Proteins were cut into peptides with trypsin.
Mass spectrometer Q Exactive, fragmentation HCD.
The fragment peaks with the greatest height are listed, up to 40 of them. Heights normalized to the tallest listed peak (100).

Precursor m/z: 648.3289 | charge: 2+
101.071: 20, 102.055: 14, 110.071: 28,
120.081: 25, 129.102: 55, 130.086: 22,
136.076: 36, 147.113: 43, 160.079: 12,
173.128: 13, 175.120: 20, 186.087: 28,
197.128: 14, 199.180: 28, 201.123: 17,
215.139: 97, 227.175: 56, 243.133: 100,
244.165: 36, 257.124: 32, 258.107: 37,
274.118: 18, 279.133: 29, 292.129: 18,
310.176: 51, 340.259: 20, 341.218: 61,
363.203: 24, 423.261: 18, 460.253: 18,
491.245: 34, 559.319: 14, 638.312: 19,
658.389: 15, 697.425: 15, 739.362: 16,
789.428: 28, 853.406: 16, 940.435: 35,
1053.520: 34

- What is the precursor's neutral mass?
  1294.643 Da; that is (m/z − 1.00728) times 2.

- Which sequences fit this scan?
  IELSNTFSQEK
Confidence: 0.99

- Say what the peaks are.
  y1 at 147.113; y4 at 491.245; y5 at 638.312; y6 at 739.362; y7 at 853.406; y8 at 940.435; y9 at 1053.520; b2 at 243.133; y1-18 at 129.102; y1-17 at 130.086; a2 at 215.139; immonium Q at 101.071; immonium E at 102.055; immonium F at 120.081

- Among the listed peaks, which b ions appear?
  b2.

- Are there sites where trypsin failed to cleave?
  Missed sites: 0.

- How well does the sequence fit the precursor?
  The calculated m/z is 648.3275, so the error is +2.1 ppm.